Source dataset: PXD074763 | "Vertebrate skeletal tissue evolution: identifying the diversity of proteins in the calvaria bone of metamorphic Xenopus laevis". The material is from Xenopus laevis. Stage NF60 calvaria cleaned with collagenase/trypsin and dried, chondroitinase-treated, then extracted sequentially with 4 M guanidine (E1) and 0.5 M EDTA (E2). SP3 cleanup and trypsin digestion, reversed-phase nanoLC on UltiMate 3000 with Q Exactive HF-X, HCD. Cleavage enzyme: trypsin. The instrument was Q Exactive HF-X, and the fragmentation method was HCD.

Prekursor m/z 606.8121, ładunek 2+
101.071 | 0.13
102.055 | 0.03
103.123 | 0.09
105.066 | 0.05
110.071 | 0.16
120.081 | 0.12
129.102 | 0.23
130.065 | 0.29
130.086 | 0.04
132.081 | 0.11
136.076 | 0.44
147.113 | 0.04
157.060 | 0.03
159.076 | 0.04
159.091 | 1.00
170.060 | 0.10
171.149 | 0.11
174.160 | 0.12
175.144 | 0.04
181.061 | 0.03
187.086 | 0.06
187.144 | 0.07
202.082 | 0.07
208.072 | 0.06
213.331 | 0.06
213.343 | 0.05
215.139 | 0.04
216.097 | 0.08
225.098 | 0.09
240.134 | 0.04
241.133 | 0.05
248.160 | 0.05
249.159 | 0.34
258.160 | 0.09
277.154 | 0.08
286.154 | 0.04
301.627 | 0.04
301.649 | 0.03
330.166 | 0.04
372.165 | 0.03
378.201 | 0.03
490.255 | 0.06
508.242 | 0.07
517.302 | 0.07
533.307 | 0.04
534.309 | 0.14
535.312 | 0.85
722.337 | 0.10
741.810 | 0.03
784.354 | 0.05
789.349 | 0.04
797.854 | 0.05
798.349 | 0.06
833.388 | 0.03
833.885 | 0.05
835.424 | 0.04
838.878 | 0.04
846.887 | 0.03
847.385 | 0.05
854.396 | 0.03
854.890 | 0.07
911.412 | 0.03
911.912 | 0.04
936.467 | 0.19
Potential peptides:
- YLTIDVMETK | 0.90
Chemical formula: C54H89N11O18S; Error: -0.9 ppm; Matched intensity: 25%; Bond coverage: 6 of 9; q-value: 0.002; Neutral mass: 1211.610 Da; Termini: one end was not made by the enzyme
Identified fragments:
102.055 imm E
129.102 y1-18
130.086 y1-17
136.076 imm Y
147.113 y1
248.160 y2
249.159 a2
277.154 b2
330.166 int(TID)
378.201 b3
508.242 y4
722.337 y6
835.424 y7
936.467 y8